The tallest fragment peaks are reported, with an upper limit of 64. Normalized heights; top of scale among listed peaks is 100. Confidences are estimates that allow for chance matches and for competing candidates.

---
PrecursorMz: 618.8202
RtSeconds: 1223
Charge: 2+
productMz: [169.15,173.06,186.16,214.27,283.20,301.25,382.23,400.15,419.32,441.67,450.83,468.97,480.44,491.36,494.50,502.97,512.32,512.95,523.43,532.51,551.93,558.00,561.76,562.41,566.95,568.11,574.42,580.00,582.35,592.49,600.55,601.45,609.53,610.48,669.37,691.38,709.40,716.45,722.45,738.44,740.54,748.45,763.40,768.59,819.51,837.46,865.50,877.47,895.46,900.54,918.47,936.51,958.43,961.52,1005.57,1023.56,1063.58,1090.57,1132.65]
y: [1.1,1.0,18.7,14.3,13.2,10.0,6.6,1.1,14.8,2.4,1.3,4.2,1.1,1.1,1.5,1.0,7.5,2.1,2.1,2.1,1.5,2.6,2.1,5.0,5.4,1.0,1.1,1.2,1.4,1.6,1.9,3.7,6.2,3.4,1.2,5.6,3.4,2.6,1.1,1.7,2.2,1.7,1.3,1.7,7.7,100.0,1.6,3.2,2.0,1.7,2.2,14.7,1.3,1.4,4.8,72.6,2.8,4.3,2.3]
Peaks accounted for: a2 at 186.16; b2 at 214.27; b3-H2O at 283.20; b3 at 301.25; b4-H2O at 382.23; y7^2+ at 419.32; y8^2+ at 468.97; y9^2+ at 512.32; y10^2+ at 561.76; y6 at 740.54; y7-H2O at 819.51; y7 at 837.46; y8-H2O at 918.47; y8 at 936.51; b9 at 961.52; y9-H2O at 1005.57; y9 at 1023.56; b10 at 1090.57
Best candidate: NVSVPAH(+57.02)QAEK
Confidence: 0.55
Other contenders: NVSVPAHQAE(+57.02)K (confidence 0.10); something unlisted (confidence 0.35)
The fragments leave the site open.

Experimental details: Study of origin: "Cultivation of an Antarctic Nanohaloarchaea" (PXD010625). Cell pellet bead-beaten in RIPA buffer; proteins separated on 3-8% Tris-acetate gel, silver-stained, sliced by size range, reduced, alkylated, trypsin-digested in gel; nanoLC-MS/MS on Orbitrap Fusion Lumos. The sample: run type: fraction series; organism: Candidatus Nanohaloarchaeum antarcticus with Halorubrum lacusprofundi (enrichment co-culture); material: cells (whole cell protein extract); extract: SDS-PAGE gel slice, in-gel trypsin digest; fraction: gel slice 52-95 kDa. Peptides were generated by digestion with trypsin. Instrument | Orbitrap Fusion Lumos. MS2 resolution: low (0.5 m/z tolerance).